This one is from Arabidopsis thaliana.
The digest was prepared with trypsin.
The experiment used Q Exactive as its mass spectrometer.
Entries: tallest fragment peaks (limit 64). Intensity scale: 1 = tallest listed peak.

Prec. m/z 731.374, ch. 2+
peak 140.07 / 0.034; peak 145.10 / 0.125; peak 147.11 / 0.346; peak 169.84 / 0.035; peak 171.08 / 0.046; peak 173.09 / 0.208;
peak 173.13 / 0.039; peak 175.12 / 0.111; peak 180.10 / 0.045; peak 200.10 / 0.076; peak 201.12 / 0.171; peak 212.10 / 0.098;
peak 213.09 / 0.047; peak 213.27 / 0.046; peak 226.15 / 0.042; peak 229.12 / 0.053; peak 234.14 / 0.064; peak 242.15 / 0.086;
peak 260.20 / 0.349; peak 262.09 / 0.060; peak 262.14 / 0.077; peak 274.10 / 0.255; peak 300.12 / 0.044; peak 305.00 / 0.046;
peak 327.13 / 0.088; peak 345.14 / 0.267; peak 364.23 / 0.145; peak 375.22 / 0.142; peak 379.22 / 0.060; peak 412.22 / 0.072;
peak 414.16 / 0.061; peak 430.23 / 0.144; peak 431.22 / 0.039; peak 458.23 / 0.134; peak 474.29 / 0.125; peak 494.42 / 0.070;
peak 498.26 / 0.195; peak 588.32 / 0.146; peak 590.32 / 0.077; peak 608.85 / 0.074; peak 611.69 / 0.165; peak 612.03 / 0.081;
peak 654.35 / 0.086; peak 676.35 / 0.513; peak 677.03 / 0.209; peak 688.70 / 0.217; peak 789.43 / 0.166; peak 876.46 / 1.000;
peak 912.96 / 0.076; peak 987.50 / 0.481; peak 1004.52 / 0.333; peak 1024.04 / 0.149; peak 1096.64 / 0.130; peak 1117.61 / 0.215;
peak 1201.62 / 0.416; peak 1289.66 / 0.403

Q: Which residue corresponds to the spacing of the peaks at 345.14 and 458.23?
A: The residue matching the gap of 113.09 is leucine or isoleucine (L/I), residue mass 113.08.

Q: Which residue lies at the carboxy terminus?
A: Lysine, symbol K.

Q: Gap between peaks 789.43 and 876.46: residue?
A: Delta = 87.03; match: serine (S) (residue mass 87.03).

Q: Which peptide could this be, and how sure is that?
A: ATGDLQSLSDVDLK (almost certain)

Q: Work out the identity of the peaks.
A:
a2: 145.10
y1: 147.11
b2: 173.09
internal SL-28: 173.13
internal SL: 201.12
b3-18: 212.10
internal DL: 229.12
internal LQ: 242.15
y2: 260.20
internal TGD: 274.10
b4-18: 327.13
b4: 345.14
y3: 375.22
y8-17^2: 430.23
b5: 458.23
y4: 474.29
y6: 676.35
y7: 789.43
y8: 876.46
y9-17: 987.50
y9: 1004.52
y10: 1117.61
y12: 1289.66

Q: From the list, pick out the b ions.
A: b2, b4 and b5.

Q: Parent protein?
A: RNA-binding NOB1-like protein (NOB1, Q9FLL1), residues 113 to 126; it is shared, with other genes numbering 3.

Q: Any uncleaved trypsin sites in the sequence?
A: It has none.